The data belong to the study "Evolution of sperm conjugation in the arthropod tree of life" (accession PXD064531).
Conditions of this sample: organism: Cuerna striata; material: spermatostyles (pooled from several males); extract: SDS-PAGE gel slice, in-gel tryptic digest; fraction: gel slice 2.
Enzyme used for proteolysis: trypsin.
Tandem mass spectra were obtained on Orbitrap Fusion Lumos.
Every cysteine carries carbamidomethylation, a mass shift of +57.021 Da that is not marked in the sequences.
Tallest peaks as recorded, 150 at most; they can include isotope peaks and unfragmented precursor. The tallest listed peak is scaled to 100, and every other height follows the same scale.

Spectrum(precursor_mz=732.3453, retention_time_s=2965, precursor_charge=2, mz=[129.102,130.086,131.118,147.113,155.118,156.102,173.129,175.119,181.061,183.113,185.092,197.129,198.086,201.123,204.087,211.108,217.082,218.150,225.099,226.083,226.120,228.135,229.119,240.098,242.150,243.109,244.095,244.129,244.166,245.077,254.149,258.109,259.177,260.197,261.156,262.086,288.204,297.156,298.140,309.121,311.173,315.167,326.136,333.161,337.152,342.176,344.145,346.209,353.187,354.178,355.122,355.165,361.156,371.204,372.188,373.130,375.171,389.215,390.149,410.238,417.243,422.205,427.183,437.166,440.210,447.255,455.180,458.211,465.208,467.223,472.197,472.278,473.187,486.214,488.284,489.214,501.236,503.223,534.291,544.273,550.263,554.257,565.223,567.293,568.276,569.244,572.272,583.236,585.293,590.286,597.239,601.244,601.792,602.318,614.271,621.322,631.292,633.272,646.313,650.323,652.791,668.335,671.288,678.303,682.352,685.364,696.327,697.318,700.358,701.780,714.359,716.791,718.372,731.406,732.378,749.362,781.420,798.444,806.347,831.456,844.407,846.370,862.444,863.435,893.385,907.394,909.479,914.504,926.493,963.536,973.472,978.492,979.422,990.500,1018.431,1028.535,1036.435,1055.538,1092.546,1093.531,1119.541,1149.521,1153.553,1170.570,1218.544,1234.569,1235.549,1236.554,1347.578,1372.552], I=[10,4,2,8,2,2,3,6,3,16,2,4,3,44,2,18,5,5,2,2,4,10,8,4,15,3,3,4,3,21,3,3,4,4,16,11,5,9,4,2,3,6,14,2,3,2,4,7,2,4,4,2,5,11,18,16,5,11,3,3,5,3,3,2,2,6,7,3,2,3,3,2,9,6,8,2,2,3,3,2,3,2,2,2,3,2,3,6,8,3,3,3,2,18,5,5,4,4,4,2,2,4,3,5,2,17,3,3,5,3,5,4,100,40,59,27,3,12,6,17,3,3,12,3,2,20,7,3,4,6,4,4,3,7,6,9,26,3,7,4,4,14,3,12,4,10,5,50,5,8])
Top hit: VQSIETCNDELR (prob. 99%)
PTMs: only the fixed ones
Calculated mass: 1462.6722 Da
Precursor mass error: +2.6 ppm
From protein: Uncharacterized protein (g.1400, A0A1B6GA76)
Measured neutral mass: 1462.676 Da
Peak identities:
175.119 y1
288.204 y2
417.243 y3
646.313 y5
806.347 y6
907.394 y7
1036.435 y8
1149.521 y9
1236.554 y10
228.135 b2
315.167 b3
1018.431 y8-H2O
1218.544 y10-H2O
1347.578 y11-NH3
211.108 b2-NH3
297.156 b3-H2O
298.140 b3-NH3
410.238 b4-H2O
Probably mixed in: EVDEQIM[+15.9949]NVQNK, charge 2, m/z 731.85; its peaks: y1 147.113, b2 229.119, y2 261.156, b3 344.145, y3 389.215, b4 473.187, y4 488.284, b5 601.244, y6 749.362, y7 862.444, y8 990.500, y9 1119.541, y10 1234.569